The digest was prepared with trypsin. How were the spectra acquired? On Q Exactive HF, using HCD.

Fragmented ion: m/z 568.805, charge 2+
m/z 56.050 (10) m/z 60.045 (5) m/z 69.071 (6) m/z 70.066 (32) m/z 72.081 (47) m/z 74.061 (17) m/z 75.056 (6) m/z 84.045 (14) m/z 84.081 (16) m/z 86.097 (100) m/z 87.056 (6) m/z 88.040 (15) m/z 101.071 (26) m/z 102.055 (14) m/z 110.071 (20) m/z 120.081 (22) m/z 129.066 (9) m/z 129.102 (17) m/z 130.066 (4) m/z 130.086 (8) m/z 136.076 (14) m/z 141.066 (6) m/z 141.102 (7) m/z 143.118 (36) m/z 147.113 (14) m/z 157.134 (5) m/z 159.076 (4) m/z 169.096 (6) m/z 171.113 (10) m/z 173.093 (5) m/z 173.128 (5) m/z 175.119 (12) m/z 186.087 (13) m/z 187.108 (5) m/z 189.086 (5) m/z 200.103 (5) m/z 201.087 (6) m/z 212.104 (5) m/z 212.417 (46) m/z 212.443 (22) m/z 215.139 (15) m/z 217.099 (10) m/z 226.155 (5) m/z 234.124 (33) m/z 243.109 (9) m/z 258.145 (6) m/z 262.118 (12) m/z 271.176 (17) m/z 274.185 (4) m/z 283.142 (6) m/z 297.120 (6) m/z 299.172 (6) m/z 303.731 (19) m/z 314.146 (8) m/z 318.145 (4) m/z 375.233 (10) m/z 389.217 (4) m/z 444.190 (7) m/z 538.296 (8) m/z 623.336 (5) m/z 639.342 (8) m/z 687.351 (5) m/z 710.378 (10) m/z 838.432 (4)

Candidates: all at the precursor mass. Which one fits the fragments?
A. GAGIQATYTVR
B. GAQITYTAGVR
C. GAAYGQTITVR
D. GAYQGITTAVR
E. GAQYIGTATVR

A.

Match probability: 0.99
Annotated peaks:
immonium V	72.081
immonium T	74.061
immonium Q-17	84.045
immonium L/I	86.097
a2	101.071
b2	129.066
immonium Y	136.076
y1	175.119
b3	186.087
a4	271.176
y2	274.185
b4	299.172
y3	375.233
y4	538.296
y5	639.342
y6	710.378
y7	838.432